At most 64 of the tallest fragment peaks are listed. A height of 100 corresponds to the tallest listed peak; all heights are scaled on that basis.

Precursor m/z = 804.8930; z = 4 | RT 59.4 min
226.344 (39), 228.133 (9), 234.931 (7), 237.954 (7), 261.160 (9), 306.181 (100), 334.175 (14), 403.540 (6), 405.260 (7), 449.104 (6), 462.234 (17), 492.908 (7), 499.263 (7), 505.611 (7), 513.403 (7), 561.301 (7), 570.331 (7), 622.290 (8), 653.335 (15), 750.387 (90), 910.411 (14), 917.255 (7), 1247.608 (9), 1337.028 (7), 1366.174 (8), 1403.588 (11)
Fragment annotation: int(QV) = 228.133, a2 = 306.181, b2 = 334.175, b3 = 462.234, y4 = 499.263, b4 = 561.301, y6 = 653.335, y7 = 750.387, y8 = 910.411, y13 = 1403.588
Leading candidate: (cam)-YIQVVYLHNNNISVVGSSDFC(cam)PPGHNTK - doubtful, 35% or something else - leaning, 65%
Measured neutral mass: 3215.543 Da

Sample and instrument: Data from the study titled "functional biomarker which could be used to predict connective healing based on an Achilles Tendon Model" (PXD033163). The sample under study is from Homo sapiens. Sample details: material: Achilles tendon biopsy; clinical group: acute Achilles tendon rupture; method: C18 nanoLC, Q Exactive HF, data-dependent HCD. Proteins were proteolysed with trypsin. Fragmentation = HCD.